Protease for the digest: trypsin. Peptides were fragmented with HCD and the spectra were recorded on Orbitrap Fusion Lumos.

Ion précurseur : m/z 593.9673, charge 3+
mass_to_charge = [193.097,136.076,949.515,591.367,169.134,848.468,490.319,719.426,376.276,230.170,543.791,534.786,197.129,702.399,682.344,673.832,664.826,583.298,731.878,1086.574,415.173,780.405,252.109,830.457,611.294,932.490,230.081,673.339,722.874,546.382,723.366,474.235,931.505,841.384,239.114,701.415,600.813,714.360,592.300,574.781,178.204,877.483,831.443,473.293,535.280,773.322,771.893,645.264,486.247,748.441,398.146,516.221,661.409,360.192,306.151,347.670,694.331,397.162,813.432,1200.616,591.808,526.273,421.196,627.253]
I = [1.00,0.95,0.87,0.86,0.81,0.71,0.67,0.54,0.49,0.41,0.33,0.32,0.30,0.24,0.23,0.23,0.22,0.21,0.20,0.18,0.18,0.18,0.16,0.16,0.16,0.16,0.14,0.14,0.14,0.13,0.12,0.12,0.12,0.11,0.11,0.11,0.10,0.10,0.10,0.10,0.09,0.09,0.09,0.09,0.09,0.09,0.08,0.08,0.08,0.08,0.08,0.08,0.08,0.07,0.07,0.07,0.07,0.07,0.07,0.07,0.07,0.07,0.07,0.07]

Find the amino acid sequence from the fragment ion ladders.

Converting the precursor at m/z 593.9673 (3+) to neutral mass gives 1778.880 Da.

y-ion ladder, read starting at the C-terminus, from H2O plus a proton (19.018):
y1 376.276: +357.258 = K(+229.16)
y2 490.319: +114.043 = N
y3 591.367: +101.048 = T
y4 719.426: +128.059 = Q
y5 848.468: +129.042 = E
y6 949.515: +101.047 = T
y7 1086.574: +137.059 = H
y8 1200.616: +114.042 = N
Taking the last y ion from MH+ leaves 579.27 = a gap of unknown composition

Combined: [gap 579.27]NHTEQTNK(tmt). These steps give only the mass of each gap.

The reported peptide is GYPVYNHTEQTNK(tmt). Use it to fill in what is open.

Gap 579.27 -> GYPVY (579.269)
Whole peptide: calculated 1778.879 Da, measured 1778.880.

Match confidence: 99%
Interpreted peaks: 193.10 is a2 | 136.08 is Y immonium | 949.52 is y6 | 591.37 is y3 | 169.13 is internal PV-CO | 848.47 is y5 | 490.32 is y2 | 719.43 is y4 | 376.28 is y1 | 230.17 is intact tag | 543.79 is y7^2 | 534.79 is y7-H2O^2 | 197.13 is internal PV | 702.40 is y4-NH3 | 682.34 is y9^2 | 673.83 is y9-NH3^2 | 731.88 is y10^2 | 1086.57 is y7 | 415.17 is internal YNH | 780.41 is y11^2 | 252.11 is internal NH | 830.46 is y5-H2O | 611.29 is internal PVYNH | 932.49 is y6-NH3 | 673.34 is y9-H2O^2 | 722.87 is y10-H2O^2 | 723.37 is y10-NH3^2 | 474.24 is internal PVYN | 931.51 is y6-H2O | 239.11 is internal HT | 701.42 is y4-H2O | 600.81 is y8^2 | 592.30 is y8-NH3^2 | 831.44 is y5-NH3 | 473.29 is y2-NH3 | 535.28 is y7-NH3^2 | 771.89 is y11-NH3^2 | 516.22 is internal YNHT | 360.19 is internal YPV | 1200.62 is y8 | 591.81 is y8-H2O^2